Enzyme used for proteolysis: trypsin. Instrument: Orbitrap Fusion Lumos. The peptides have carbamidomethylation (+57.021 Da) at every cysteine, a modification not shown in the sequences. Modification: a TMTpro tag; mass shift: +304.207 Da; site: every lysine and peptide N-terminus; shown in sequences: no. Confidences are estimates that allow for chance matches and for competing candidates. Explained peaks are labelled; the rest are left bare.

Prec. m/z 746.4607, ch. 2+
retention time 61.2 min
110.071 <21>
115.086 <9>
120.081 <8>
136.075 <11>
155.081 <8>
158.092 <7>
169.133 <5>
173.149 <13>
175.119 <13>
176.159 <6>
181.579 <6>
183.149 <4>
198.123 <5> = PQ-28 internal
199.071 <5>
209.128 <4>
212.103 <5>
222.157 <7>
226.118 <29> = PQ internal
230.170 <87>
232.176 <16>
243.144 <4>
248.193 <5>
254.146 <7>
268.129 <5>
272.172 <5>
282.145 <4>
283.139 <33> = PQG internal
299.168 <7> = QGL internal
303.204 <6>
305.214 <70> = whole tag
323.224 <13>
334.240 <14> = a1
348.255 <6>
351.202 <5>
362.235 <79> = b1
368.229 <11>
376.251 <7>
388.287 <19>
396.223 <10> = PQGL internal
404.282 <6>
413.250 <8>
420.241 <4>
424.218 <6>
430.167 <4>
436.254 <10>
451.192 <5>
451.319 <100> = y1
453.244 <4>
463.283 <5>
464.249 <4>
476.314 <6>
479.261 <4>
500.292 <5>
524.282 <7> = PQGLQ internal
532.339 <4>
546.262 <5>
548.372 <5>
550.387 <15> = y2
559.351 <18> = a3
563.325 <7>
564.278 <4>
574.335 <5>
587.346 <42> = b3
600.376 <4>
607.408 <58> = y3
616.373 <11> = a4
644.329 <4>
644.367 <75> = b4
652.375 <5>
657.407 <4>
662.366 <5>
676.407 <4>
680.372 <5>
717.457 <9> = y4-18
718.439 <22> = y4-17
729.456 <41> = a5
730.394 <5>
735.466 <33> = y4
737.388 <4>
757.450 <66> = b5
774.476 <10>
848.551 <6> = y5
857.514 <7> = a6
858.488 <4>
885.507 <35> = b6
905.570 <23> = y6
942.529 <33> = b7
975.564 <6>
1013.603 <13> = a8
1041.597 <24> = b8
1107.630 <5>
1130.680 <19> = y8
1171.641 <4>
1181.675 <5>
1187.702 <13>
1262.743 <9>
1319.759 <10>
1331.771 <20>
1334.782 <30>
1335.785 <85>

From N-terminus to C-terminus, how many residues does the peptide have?
Length: 9 residues.

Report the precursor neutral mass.
In daltons, 1490.907, from (m/z − 1.00728) × 2.

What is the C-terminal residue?
Lysine, K.

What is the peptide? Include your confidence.
GPQGLQGVK, probability 99%

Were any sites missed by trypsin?
Missed cleavages: none.